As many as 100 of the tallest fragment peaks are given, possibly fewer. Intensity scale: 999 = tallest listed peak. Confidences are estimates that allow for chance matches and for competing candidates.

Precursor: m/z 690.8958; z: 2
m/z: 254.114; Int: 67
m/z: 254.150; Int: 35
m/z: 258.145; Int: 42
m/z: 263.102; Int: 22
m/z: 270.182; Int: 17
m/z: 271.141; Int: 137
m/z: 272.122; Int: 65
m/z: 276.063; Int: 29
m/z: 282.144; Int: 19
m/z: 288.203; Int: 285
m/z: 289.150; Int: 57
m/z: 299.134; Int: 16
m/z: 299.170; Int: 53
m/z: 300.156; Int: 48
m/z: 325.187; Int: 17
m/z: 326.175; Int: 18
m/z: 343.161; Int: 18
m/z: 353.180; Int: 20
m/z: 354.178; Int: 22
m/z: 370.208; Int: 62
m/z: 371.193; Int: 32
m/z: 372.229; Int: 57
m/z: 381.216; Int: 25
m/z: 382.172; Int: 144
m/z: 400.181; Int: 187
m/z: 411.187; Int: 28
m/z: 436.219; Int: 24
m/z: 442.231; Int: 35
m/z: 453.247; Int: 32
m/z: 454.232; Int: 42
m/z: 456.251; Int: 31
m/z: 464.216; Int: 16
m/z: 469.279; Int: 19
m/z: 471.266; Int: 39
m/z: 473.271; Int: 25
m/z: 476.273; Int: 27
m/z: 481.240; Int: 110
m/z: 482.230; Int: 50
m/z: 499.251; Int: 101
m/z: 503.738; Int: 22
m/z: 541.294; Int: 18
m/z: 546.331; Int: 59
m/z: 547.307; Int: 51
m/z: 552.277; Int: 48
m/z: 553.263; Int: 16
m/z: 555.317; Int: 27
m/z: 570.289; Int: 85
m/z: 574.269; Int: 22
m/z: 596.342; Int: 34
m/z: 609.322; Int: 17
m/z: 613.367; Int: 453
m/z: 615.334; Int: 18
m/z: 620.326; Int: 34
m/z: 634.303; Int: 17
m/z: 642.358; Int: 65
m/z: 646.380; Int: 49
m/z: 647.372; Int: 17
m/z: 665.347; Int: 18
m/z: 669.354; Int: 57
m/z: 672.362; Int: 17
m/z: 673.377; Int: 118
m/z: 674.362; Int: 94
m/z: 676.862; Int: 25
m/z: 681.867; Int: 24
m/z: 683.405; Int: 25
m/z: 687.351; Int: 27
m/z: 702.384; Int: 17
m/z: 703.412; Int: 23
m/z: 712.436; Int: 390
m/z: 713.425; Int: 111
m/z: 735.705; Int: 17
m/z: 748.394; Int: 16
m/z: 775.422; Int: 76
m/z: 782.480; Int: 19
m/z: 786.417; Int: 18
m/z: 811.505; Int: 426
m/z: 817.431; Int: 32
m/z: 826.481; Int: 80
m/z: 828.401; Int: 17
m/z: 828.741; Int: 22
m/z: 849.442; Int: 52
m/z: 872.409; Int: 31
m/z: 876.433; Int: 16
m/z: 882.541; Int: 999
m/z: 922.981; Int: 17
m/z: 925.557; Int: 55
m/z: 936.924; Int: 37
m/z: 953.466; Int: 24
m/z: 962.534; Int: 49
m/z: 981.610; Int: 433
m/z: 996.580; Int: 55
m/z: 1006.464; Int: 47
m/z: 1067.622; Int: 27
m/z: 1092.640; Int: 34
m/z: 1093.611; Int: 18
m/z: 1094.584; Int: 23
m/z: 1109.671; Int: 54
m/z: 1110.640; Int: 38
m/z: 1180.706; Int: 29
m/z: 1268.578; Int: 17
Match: EAAQVAVVPLDLR
Probability correct: 0.99
Chemical formula: C61H105N17O19
Calculated mass: 1379.7773 Da
Precursor error: -0.2 ppm
Bonds covered: 8 of 12
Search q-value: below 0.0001
Protein's organism: Myxococcus xanthus
Measured neutral mass: 1379.777 Da
Residues the ladder does not order: E1-A2, P9-D11, L12-R13
Peak labels:
y8: 882.541
y5: 613.367
y9: 981.610
y7: 811.505
y6: 712.436
y2: 288.203
b4: 400.181
b4-H2O: 382.172
internal-AAQ: 271.141
b5-H2O: 481.240
b5: 499.251
b6: 570.289
b3-H2O: 254.114
b3: 272.122
internal-AAQV: 370.208
y10-H2O++: 546.331
b7: 669.354
y10: 1109.671
internal-AQV: 299.170
b5-NH3: 482.230
b6-H2O: 552.277
y10-NH3: 1092.640
y5-NH3: 596.342
y11: 1180.706
internal-VAV: 270.182
b6-NH3: 553.263
Likely interfering peptide: MKDQAIVC[+57.0215]NIGHFDNEIEVASLEK, charge 4, m/z 690.84; its peaks: y4 476.273, y5 547.307, b5 574.269, y6 646.380, b6 687.351, y7 775.422, b7 786.417

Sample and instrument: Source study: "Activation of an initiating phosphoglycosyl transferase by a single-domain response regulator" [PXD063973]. Sample from Myxococcus xanthus DK 1622. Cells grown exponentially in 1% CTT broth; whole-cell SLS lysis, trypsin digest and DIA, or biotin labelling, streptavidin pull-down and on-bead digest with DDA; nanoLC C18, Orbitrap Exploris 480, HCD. Experimental condition: strain: DK1622 background; material: cells. The protease used was trypsin. The mass spectrometer used was Orbitrap Exploris 480, with HCD as the fragmentation method.